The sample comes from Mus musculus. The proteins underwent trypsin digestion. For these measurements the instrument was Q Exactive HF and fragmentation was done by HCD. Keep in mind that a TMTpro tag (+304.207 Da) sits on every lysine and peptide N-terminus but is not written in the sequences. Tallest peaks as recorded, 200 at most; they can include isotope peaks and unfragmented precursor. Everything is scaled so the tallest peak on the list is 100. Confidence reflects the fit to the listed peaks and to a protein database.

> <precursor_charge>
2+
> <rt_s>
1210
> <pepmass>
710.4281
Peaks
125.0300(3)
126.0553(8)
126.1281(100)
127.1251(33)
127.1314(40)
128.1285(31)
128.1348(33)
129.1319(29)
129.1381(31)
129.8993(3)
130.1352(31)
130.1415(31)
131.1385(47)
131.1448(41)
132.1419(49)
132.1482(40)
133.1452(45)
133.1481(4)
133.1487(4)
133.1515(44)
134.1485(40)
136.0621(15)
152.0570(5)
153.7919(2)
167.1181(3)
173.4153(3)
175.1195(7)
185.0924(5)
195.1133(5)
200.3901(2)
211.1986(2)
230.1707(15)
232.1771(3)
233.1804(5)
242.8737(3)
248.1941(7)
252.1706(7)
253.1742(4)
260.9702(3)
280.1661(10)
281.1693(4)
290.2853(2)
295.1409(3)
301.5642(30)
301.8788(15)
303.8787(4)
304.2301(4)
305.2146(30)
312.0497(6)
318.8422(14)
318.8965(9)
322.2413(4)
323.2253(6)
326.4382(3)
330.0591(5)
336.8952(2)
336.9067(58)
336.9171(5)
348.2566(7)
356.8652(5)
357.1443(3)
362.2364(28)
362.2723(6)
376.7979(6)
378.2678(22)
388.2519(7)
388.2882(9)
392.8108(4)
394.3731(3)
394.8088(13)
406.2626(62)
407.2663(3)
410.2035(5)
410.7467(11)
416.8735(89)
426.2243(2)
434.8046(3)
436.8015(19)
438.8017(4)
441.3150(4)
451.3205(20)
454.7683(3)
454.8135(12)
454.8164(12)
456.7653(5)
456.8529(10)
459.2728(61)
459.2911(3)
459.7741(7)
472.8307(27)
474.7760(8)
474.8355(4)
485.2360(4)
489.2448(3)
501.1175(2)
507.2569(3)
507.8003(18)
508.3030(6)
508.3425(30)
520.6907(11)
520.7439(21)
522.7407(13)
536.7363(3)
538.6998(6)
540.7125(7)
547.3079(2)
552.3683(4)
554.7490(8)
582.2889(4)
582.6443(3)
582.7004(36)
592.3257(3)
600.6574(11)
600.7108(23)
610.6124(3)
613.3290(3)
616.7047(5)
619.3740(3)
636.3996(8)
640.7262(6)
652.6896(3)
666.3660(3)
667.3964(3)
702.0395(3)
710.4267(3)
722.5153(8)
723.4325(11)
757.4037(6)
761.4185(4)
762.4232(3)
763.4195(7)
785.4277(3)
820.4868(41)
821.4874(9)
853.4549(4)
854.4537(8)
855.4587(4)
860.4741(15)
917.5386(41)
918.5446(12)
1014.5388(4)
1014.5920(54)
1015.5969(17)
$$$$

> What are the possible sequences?
TPPPSQGK
Chance of being right: 99%

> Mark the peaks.
- tag reporter, 126.1281
- b1, 406.2626
- y6++, 459.2728
- y7, 1014.5920
- tag reporter, 132.1419
- tag reporter, 131.1385
- tag reporter, 133.1452
- tag reporter, 133.1515
- y5, 820.4868
- tag reporter, 131.1448
- y6, 917.5386
- tag reporter, 134.1485
- tag reporter, 127.1314
- tag reporter, 132.1482
- tag reporter, 127.1251
- tag reporter, 128.1348
- tag reporter, 129.1381
- tag reporter, 128.1285
- tag reporter, 130.1352
- tag reporter, 130.1415
- y2, 508.3425
- cleaved tag, 305.2146
- tag reporter, 129.1319
- a1, 378.2678
- y1, 451.3205
- y7++, 507.8003
- y7 M+1, 1015.5969
- y6 M+1, 918.5446
- y5++, 410.7467
- y4, 723.4325
- y5 M+1, 821.4874
- y3, 636.3996
- y6++ M+1, 459.7741
- y7++ M+1, 508.3030
- int PPSQ, 410.2035
- tag reporter, 133.1481
- tag reporter, 133.1487
- prec++, 710.4267
- int PPPSQ, 507.2569
- b1 M+1, 407.2663
- y3-NH3, 619.3740